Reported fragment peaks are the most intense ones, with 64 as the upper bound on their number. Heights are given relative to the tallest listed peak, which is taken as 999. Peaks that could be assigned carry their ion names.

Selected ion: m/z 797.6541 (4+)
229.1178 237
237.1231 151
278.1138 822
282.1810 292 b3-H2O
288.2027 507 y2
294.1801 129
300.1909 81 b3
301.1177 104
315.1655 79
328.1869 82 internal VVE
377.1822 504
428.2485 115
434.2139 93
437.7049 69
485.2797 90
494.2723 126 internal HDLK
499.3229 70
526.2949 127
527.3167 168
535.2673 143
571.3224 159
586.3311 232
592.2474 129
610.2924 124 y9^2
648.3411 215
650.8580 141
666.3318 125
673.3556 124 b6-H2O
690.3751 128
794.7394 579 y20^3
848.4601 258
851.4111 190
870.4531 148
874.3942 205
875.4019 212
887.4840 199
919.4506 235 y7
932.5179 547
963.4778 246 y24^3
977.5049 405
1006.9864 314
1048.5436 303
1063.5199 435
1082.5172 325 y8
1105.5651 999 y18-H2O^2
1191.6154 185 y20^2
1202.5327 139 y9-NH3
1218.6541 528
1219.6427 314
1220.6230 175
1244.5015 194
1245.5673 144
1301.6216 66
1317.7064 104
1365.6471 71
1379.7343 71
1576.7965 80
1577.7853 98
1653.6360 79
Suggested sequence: LSVVEYDPGTHDLKTLSLHYFEEPELR 60%
Precursor neutral mass: 3186.587 Da
Likely co-fragmented peptide: YNVLGAETVLTQMR/2 at m/z 797.92, with b2 278.1138, b3 377.1822, y4 535.2673, y7 848.4601, y8 977.5049, y9 1048.5436, y11 1218.6541

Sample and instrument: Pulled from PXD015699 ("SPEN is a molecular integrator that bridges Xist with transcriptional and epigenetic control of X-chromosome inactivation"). In terms of species, the sample is from Mus musculus. Conditions of this sample: material: nuclear extract; extract: GFP-trap immunoprecipitate. The proteins underwent trypsin digestion. Run on Q Exactive HF-X, fragmented with HCD.